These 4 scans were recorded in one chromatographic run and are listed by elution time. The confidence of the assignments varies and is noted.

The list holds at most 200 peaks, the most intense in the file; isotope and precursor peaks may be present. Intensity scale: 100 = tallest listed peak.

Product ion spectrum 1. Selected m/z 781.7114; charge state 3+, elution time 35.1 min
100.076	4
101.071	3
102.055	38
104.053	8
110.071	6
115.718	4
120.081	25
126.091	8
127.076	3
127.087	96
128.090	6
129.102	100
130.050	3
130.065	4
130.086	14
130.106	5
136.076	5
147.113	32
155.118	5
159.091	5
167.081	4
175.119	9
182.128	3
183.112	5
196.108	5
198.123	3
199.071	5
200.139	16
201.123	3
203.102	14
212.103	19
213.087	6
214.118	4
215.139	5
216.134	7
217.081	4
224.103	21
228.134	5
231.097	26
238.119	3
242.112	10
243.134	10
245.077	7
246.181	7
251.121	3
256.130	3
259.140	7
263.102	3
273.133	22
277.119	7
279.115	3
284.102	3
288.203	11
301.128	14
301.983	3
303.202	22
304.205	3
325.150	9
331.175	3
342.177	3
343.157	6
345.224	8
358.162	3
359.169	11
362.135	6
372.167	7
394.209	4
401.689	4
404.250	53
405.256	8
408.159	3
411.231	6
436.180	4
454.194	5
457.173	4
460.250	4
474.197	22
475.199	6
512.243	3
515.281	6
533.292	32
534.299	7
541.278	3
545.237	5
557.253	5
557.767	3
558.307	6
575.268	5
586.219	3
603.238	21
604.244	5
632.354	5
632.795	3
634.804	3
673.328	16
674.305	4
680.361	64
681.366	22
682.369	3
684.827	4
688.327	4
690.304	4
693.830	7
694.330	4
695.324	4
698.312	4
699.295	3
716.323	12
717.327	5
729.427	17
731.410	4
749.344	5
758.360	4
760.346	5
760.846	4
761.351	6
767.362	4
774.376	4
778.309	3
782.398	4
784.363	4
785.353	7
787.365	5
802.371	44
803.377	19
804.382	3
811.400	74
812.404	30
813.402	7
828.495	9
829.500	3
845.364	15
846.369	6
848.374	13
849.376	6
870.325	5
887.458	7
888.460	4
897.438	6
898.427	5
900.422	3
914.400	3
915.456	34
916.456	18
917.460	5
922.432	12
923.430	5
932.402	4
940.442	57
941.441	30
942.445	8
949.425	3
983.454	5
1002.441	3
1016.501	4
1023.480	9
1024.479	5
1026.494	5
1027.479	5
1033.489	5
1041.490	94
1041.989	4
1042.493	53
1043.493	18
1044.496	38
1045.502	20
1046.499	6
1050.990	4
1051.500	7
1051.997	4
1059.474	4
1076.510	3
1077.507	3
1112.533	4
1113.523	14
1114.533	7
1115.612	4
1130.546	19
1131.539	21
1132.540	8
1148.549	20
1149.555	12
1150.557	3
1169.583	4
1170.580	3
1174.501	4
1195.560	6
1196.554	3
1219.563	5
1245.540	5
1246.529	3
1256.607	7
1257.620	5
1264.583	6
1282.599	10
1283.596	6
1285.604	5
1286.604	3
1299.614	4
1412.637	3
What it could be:
- KAPNFDELESK(+42.01)TEMFETGVK selected as M+1 - confident
Annotated peaks: Imm-E 102.055 | Imm-M 104.053 | Imm-F 120.081 | Imm-K(ac)-NH3 126.091 | y1-H2O 129.102 | y1-NH3 130.086 | y1 147.113 | b2-H2O 182.128 | b2-NH3 183.112 | int(ES-H2O) 199.071 | b2 200.139 | int(TE-CO) 203.102 | int(PN) 212.103 | int(TE-H2O) 213.087 | int(EL-CO) 215.139 | int(ES) 217.081 | int(TE) 231.097 | int(EL) 243.134 | int(DE) 245.077 | y2 246.181 | int(MF-CO) 251.121 | int(FD) 263.102 | int(FE) 277.119 | int(MF) 279.115 | y3 303.202 | y3 isotope 304.205 | int(DEL) 358.162 | int(PNF) 359.169 | int(TEM) 362.135 | b4-NH3 394.209 | b7^2+ 401.689 | y4 404.250 | y4 isotope 405.256 | int(EMF) 408.159 | b4 411.231 | int(PNFD) 474.197 | int(PNFD) isotope 475.199 | y9-H2O^2+ 512.243 | y5-H2O 515.281 | y5 533.292 | y5 isotope 534.299 | b5-NH3 541.278 | b5 558.307 | int(PNFDE) 603.238 | int(PNFDE) isotope 604.244 | b6 673.328 | y6 680.361 | y6 isotope 681.366 | y6 2nd isotope 682.369 | int(PNFDEL) 716.323 | int(PNFDEL) isotope 717.327 | a7 774.376 | b7-H2O 784.363 | b7-NH3 785.353 | b7 802.371 | b7 isotope 803.377 | b7 2nd isotope 804.382 | y7 811.400 | y7 isotope 812.404 | y7 2nd isotope 813.402 | a8 887.458 | a8 isotope 888.460 | b8-H2O 897.438 | b8-NH3 898.427 | b8 915.456 | b8 isotope 916.456 | b8 2nd isotope 917.460 | y8-H2O 922.432 | y8-H2O isotope 923.430 | y8 940.442 | y8 isotope 941.441 | y8 2nd isotope 942.445 | a9 1016.501 | y17^2+ 1023.480 | b9-H2O 1026.494 | b9-NH3 1027.479 | y9 1041.490 | y9 isotope 1042.493 | y9 2nd isotope 1043.493 | b9 1044.496 | b9 isotope 1045.502 | b9 2nd isotope 1046.499 | b10-H2O 1113.523 | b10-H2O isotope 1114.533 | b10 1131.539 | b10 isotope 1132.540

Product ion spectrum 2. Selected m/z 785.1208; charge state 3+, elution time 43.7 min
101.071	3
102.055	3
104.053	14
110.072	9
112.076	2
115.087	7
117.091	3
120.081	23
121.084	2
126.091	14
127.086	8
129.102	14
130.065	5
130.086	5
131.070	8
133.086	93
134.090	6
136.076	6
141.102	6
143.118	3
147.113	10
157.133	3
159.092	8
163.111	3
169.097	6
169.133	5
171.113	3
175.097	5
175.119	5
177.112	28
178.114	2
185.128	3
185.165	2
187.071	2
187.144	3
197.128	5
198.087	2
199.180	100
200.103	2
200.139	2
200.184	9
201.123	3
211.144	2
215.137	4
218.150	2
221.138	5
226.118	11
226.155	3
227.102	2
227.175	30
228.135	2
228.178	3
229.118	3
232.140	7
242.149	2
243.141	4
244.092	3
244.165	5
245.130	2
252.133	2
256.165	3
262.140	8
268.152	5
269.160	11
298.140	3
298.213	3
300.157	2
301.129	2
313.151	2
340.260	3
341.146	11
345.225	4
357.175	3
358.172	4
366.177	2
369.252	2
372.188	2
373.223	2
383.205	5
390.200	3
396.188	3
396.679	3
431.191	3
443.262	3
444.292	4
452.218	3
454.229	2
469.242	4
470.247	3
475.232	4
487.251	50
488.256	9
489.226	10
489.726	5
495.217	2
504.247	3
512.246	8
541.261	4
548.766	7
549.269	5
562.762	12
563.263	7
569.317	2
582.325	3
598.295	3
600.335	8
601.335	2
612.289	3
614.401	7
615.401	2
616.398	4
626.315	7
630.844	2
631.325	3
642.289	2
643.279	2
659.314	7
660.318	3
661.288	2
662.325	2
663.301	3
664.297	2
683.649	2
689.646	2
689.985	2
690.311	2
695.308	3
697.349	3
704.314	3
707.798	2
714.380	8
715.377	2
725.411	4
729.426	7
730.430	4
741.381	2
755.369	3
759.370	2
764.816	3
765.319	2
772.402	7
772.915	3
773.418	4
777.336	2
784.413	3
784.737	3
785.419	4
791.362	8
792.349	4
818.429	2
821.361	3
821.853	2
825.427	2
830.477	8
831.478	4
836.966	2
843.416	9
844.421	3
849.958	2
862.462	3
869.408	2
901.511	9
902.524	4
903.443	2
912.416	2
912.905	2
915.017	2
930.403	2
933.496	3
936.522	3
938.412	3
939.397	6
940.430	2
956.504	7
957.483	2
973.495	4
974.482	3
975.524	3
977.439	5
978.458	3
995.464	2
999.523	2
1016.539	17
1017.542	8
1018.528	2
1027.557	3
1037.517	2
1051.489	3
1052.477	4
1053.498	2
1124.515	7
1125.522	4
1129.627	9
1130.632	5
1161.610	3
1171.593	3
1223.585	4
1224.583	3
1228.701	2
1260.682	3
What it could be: no confident match

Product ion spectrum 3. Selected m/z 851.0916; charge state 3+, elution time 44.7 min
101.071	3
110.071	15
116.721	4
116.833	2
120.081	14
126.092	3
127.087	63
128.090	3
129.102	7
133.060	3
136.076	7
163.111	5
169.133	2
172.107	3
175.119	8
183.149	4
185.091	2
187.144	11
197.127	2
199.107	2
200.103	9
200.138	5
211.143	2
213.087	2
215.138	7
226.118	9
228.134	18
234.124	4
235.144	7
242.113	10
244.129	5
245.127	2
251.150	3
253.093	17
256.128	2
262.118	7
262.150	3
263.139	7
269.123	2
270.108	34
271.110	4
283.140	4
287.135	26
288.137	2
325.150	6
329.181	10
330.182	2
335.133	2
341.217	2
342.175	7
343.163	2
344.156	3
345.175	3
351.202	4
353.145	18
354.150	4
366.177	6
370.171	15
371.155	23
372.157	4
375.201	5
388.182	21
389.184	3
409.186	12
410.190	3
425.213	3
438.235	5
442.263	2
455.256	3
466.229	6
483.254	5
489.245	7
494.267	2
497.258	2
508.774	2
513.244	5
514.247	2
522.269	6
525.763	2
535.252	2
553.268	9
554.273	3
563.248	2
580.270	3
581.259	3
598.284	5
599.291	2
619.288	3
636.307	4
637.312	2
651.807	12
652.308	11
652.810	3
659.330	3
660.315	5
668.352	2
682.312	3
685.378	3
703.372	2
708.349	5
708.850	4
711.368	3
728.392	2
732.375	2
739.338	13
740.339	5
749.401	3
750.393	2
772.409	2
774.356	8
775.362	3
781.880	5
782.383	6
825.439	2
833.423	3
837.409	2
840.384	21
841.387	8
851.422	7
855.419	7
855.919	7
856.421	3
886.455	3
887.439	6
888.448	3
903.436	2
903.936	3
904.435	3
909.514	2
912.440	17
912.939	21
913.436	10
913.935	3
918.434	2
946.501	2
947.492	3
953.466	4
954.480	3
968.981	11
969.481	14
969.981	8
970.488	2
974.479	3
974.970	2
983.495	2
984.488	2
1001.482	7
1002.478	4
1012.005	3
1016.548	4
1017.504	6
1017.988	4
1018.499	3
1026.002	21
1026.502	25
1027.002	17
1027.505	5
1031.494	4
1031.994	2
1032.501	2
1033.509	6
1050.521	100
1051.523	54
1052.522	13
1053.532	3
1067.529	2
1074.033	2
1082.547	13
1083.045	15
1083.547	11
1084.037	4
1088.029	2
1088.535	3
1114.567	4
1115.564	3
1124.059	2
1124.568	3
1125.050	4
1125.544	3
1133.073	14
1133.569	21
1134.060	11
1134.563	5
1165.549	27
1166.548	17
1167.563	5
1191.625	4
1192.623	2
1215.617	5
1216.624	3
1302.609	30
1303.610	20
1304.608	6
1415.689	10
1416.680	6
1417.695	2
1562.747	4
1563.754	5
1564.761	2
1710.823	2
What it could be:
- DK(+42.01)TLNINFFIHDPITGEQYSR selected as M+1 - confident
Annotated peaks: Imm-Q 101.071 | Imm-H 110.071 | Imm-F 120.081 | Imm-K(ac)-NH3 126.092 | Imm-Y 136.076 | y1 175.119 | int(PI-CO) 183.149 | b3-H2O^2+ 185.091 | int(TL-CO) 187.144 | int(TL-H2O) 197.127 | int(LN-CO) 200.138 | int(PI) 211.143 | int(DP) 213.087 | int(TL) 215.138 | int(LN) 228.134 | int(NF-CO) 234.124 | y2-NH3 245.127 | int(IH) 251.150 | int(HD) 253.093 | int(NF) 262.118 | y2 262.150 | int(TLN) 329.181 | int(TLN) isotope 330.182 | int(LNI) 341.217 | int(NIN) 342.175 | int(IHD) 366.177 | y6^2+ 370.171 | int(INF) 375.201 | int(NFF) 409.186 | int(NFF) isotope 410.190 | y3 425.213 | int(TLNI) 442.263 | int(NINF) 489.245 | int(FIHD) 513.244 | int(FIHD) isotope 514.247 | int(INFF) 522.269 | y9^2+ 525.763 | y4 553.268 | y4 isotope 554.273 | y11^2+ 651.807 | y11^2+ isotope 652.308 | y11^2+ 2nd isotope 652.810 | y5 682.312 | y12^2+ 708.349 | y12^2+ isotope 708.850 | y6 739.338 | y6 isotope 740.339 | y13^2+ 781.880 | y13^2+ isotope 782.383 | y7 840.384 | y7 isotope 841.387 | y14^2+ 855.419 | y14^2+ isotope 855.919 | y14^2+ 2nd isotope 856.421 | y15-H2O^2+ 903.436 | y15-NH3^2+ 903.936 | y15-NH3^2+ isotope 904.435 | y15^2+ 912.440 | y15^2+ isotope 912.939 | y15^2+ 2nd isotope 913.436 | y15^2+ 3rd isotope 913.935 | y8 953.466 | y16^2+ 968.981 | y16^2+ isotope 969.481 | y16^2+ 2nd isotope 969.981 | y16^2+ 3rd isotope 970.488 | y17^2+ 1026.002 | y17^2+ isotope 1026.502 | y17^2+ 2nd isotope 1027.002 | y17^2+ 3rd isotope 1027.505 | y9 1050.521 | y9 isotope 1051.523 | y9 2nd isotope 1052.522 | y9 3rd isotope 1053.532 | y18-NH3^2+ 1074.033 | y18^2+ 1082.547 | y18^2+ isotope 1083.045 | y18^2+ 2nd isotope 1083.547 | y19-H2O^2+ 1124.059 | y19-NH3^2+ 1124.568 | y19^2+ 1133.073 | y19^2+ isotope 1133.569 | y10 1165.549 | y10 isotope 1166.548 | y11 1302.609 | y11 isotope 1303.610 | y11 2nd isotope 1304.608 | y12 1415.689 | y12 isotope 1416.680 | y12 2nd isotope 1417.695 | y13 1562.747 | y13 isotope 1563.754 | y13 2nd isotope 1564.761

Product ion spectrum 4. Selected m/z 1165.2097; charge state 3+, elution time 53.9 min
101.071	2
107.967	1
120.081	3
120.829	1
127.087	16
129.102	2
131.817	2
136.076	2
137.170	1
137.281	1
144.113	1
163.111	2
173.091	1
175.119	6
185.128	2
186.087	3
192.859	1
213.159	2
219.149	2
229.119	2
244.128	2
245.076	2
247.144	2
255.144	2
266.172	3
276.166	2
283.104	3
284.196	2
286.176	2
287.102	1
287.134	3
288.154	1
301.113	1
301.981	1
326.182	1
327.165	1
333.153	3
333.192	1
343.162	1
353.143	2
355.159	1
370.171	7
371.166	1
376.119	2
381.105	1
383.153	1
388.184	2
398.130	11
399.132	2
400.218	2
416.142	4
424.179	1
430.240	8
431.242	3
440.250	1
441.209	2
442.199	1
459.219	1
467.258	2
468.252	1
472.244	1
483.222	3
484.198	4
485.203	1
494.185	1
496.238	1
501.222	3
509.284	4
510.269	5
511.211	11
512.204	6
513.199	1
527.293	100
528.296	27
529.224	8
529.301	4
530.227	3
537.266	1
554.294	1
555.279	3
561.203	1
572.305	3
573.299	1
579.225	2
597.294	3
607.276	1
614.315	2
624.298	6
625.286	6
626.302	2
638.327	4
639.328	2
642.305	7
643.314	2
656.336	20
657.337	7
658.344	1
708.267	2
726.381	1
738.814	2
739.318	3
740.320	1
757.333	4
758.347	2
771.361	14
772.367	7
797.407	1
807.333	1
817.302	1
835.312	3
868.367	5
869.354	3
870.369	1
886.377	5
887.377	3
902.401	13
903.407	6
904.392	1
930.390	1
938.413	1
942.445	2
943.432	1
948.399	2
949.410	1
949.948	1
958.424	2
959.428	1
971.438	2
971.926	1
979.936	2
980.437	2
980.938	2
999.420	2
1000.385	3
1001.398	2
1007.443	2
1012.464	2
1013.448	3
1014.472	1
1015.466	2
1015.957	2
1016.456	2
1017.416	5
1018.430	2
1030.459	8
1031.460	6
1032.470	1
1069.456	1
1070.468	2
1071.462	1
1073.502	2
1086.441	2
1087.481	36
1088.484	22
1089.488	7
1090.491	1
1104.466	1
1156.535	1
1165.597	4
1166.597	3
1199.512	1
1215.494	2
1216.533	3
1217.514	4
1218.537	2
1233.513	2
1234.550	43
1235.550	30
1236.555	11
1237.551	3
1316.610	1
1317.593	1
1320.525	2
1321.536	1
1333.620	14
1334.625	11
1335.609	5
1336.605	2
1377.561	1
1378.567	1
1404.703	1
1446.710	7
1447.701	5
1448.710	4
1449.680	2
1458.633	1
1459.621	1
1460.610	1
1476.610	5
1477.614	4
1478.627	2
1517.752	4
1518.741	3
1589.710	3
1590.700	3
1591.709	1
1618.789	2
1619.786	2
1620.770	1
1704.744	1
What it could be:
- EGNDLIDEMSESGVIDK(+42.01)TALVFGQMDEPPGTR selected as M+1 - confident
Annotated peaks: Imm-Q 101.071 | Imm-F 120.081 | int(TA) 173.091 | y1 175.119 | int(AL) 185.128 | int(GQ) 186.087 | int(VI) 213.159 | int(VF-CO) 219.149 | int(DL) 229.119 | int(SGV) 244.128 | int(DE) 245.076 | int(VF) 247.144 | y5-H2O^2+ 255.144 | y2 276.166 | b3-H2O 283.104 | int(ALV) 284.196 | int(TAL) 286.176 | b3 301.113 | int(FGQ) 333.153 | int(NDL) 343.162 | int(DEM) 376.119 | b4-H2O 398.130 | b4-H2O isotope 399.132 | b4 416.142 | y4 430.240 | y4 isotope 431.242 | y5-H2O 509.284 | y5-NH3 510.269 | b5-H2O 511.211 | y5 527.293 | y5 isotope 528.296 | b5 529.224 | y5 2nd isotope 529.301 | b5 isotope 530.227 | a6 614.315 | b6-H2O 624.298 | b6-NH3 625.286 | y6-H2O 638.327 | y6-H2O isotope 639.328 | b6 642.305 | b6 isotope 643.314 | y6 656.336 | y6 isotope 657.337 | y6 2nd isotope 658.344 | b7-H2O 739.318 | b7-H2O isotope 740.320 | b7 757.333 | y7 771.361 | y7 isotope 772.367 | b8-H2O 868.367 | b8-NH3 869.354 | b8 886.377 | b8 isotope 887.377 | y8 902.401 | y8 isotope 903.407 | b18-NH3^2+ 979.936 | b18-NH3^2+ isotope 980.437 | b18-NH3^2+ 2nd isotope 980.938 | b9-NH3 1000.385 | b9-NH3 isotope 1001.398 | b9 1017.416 | y9 1030.459 | y9 isotope 1031.460 | y9 2nd isotope 1032.470 | b10-H2O 1086.441 | y10 1087.481 | y10 isotope 1088.484 | y10 2nd isotope 1089.488 | y10 3rd isotope 1090.491 | y11-H2O 1216.533 | y11-NH3 1217.514 | y11 1234.550 | y11 isotope 1235.550 | y11 2nd isotope 1236.555 | y11 3rd isotope 1237.551 | b12 1320.525 | b12 isotope 1321.536 | y12 1333.620 | y12 isotope 1334.625 | y13 1446.710 | y13 isotope 1447.701 | y13 2nd isotope 1448.710 | b14 1476.610 | b14 isotope 1477.614 | b14 2nd isotope 1478.627 | y14 1517.752 | b15 1589.710 | b15 isotope 1590.700 | b15 2nd isotope 1591.709 | y15 1618.789 | y15 isotope 1619.786

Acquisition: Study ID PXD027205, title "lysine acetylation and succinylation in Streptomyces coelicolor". Taxon: Streptomyces coelicolor. The study maps lysine acetylation and succinylation in Streptomyces coelicolor and tests how deleting the sirtuin-type deacylases CobB1 and CobB2 changes them. Wild type was profiled for the acetylome, and wild type, ∆SccobB1 and ∆SccobB2 were quantified in three biological replicates after antibody enrichment of acetylated or succinylated peptides. Recorded for this sample: strain: M145; material: mycelium cells; medium: TSB with 50 mM glucose; time: log phase, 2 days. Protease for the digest: trypsin. Instrument and fragmentation method: Q Exactive HF-X, HCD.